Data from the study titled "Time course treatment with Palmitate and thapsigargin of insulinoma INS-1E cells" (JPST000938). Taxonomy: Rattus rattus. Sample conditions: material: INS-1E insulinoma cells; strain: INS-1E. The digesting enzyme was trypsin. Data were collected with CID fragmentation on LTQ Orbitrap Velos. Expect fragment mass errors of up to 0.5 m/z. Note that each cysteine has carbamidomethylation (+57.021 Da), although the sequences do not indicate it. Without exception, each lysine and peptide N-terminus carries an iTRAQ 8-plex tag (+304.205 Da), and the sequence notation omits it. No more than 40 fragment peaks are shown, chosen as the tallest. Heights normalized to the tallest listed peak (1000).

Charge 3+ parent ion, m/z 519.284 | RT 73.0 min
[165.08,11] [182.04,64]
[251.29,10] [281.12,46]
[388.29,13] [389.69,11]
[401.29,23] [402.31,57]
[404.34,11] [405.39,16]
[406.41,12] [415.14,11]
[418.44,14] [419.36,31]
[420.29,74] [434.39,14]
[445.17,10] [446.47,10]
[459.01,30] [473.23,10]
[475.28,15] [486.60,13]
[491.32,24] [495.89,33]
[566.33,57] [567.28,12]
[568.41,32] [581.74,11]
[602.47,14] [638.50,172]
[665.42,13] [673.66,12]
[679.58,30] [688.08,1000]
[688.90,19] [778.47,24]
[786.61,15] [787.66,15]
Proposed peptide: WSEALVLYDR
Confidence in the match: 90%
Not ruled out: PAESSDVDK (prob. 5%)
Another sequence also explains some of the peaks.
Formula: C65[13C]7H110N17[15N]O20 | Intensity explained: 8% | Bond coverage: 2 of 9 | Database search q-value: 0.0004 | Protein match: Signal recognition particle subunit SRP68 (Srp68, A0A8I6G2B2) | Residues the ladder does not order: S2-V6, L7-R10
Matched peaks (top candidate):
[165.08,11](n/a) [182.04,64](n/a)
[251.29,10](n/a) [281.12,46](n/a)
[388.29,13](n/a) [389.69,11](n/a)
[401.29,23](n/a) [402.31,57](n/a)
[404.34,11](n/a) [405.39,16](n/a)
[406.41,12](n/a) [415.14,11](n/a)
[418.44,14](n/a) [419.36,31](n/a)
[420.29,74](n/a) [434.39,14](n/a)
[445.17,10](n/a) [446.47,10](n/a)
[459.01,30](n/a) [473.23,10](n/a)
[475.28,15](n/a) [486.60,13](n/a)
[491.32,24](b1) [495.89,33](b6^2+)
[566.33,57](y4) [567.28,12](y4 isotope)
[568.41,32](n/a) [581.74,11](n/a)
[602.47,14](n/a) [638.50,172](n/a)
[665.42,13](n/a) [673.66,12](n/a)
[679.58,30](a3) [688.08,1000](n/a)
[688.90,19](n/a) [778.47,24](n/a)
[786.61,15](n/a) [787.66,15](n/a)